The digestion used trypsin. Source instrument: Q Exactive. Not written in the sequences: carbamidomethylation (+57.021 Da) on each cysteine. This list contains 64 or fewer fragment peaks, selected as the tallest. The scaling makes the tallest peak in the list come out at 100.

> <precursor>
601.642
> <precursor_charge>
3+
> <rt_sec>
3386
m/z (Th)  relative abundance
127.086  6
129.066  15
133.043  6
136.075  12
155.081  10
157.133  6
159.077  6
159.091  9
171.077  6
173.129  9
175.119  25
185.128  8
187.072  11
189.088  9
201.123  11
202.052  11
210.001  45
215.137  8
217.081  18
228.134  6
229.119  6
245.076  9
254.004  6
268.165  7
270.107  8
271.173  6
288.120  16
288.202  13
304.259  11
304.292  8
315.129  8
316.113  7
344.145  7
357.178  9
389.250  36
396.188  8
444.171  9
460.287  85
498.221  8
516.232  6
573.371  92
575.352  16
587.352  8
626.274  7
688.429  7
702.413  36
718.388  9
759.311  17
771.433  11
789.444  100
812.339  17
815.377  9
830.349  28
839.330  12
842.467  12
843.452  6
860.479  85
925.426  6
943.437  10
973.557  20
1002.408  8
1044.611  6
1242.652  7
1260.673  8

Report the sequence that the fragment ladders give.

Precursor neutral mass is 1801.904 Da (m/z 601.642, charge state 3+).

y ions: C-terminus first, starting mass water plus a proton (19.018):
y1 175.119: +156.101 = R
y2 288.202: +113.083 = L/I
y3 389.250: +101.048 = T
y4 460.287: +71.037 = A
y5 573.371: +113.084 = L/I
y6 702.413: +129.042 = E
y7 789.444: +87.031 = S
y8 860.479: +71.035 = A
y9 973.557: +113.078 = L/I
y10 1044.611: +71.054 = A
y12 1260.673: +216.062 = a gap that may be D + T, or E + S (this step gives no order)
Step from the last y ion to MH+: 542.24 = an unresolved gap

b series, read from the N-terminus, starting from a proton (1.007):
b? 129.066: +128.059 = a gap that may be Q, or A + G (this step gives no order)
b? 315.129: +186.063 = a gap that may be W, or A + D, or E + G (this step gives no order)
b? 444.171: +129.042 = E
b? 759.311: +315.140 = a gap that may be E + W (this step gives no order)
b? 830.349: +71.038 = A
b? 943.437: +113.088 = L/I

b 444.171 plus y 1260.673 differs from the neutral mass plus two protons by 99.07 = V

The steps fix <128.059><186.063>EV<216.062>ALASELATLR, where a mass stands for residues that they leave open. I and L are not distinguished.

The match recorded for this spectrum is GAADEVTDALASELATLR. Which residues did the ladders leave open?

128.059 Da is GA, whose residues add up to 128.059.
186.063 Da is AD, whose residues add up to 186.064.
216.062 Da is TD, whose residues add up to 216.075.
Peptide mass: 1801.906 Da (calculated).

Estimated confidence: near certain, 99%
Assignments: 175.119: y(1) | 288.202: y(2) | 389.250: y(3) | 460.287: y(4) | 573.371: y(5) | 702.413: y(6) | 789.444: y(7) | 860.479: y(8) | 973.557: y(9) | 1044.611: y(10) | 1260.673: y(12) | 129.066: b(2) | 315.129: b(4) | 444.171: b(5) | 759.311: b(8) | 830.349: b(9) | 943.437: b(10) | 271.173: y(2)-NH3 | 771.433: y(7)-H2O | 842.467: y(8)-H2O | 843.452: y(8)-NH3 | 626.274: b(7)-H2O | 812.339: b(9)-H2O | 925.426: b(10)-H2O | 157.133: internal AL-CO | 159.077: internal AS | 173.129: internal VT-CO | 185.128: internal AL | 187.072: internal AD | 189.088: internal TD-CO | 201.123: internal VT | 215.137: internal TL | 217.081: internal TD | 229.119: internal EV | 245.076: internal DE | 270.107: internal TDA-H2O | 288.120: internal TDA | 316.113: internal ADE | 344.145: internal DEV